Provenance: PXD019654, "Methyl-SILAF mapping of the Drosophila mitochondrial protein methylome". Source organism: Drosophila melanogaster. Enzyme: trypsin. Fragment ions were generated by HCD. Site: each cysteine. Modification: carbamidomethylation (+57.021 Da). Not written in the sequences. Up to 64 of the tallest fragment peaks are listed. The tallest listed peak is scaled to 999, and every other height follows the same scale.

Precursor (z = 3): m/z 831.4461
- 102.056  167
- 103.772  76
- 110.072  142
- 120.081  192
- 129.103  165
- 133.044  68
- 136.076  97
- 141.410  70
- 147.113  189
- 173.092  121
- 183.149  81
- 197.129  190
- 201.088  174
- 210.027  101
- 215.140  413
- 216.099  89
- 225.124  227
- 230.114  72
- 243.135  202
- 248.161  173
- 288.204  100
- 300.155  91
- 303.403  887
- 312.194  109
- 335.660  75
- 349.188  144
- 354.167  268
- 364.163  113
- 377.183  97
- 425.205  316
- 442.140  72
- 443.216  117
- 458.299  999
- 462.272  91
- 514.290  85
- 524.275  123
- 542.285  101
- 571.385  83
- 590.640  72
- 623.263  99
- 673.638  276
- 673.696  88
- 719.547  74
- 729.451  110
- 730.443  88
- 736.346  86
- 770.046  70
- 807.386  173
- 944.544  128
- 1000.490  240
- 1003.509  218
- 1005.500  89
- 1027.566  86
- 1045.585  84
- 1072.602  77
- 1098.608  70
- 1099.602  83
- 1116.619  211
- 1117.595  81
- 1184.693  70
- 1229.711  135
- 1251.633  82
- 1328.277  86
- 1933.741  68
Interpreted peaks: 458.299 [y4], 215.140 [a2], 425.205 [b4-H2O], 354.167 [b3-H2O], 225.124 [b2-H2O], 1116.619 [y11], 243.135 [b2], 197.129 [VP internal], 147.113 [y1], 201.088 [EA internal], 248.161 [y2], 102.056 [a1], 129.103 [y1-H2O], 110.072 [H immonium], 1229.711 [y12], 944.544 [y9], 524.275 [b5-H2O], 173.092 [AT internal], 443.216 [b4], 364.163 [PEH internal], 729.451 [y7], 312.194 [PIT internal], 542.285 [b5], 623.263 [PEHCV internal], 300.155 [EAV internal], 216.099 [TN internal], 736.346 [PEHCVI internal], 514.290 [y10-H2O(2+)], 1045.585 [y10], 571.385 [y5], 1099.602 [y11-NH3], 1098.608 [y11-H2O], 133.044 [C(cam) immonium]
Candidate sequences:
- ELEAVVPEHCVIATNTSAIPITK: confident, 99%
Modifications: only the fixed ones; Calculated monoisotopic mass: 2491.2992 Da; Share of listed intensity explained: 58%; Bonds covered: 12 of 22; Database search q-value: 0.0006; Protein: Trifunctional enzyme subunit alpha, mitochondrial (Mtpalpha, Q9V397); Location: 473-495; Protein's organism: Drosophila melanogaster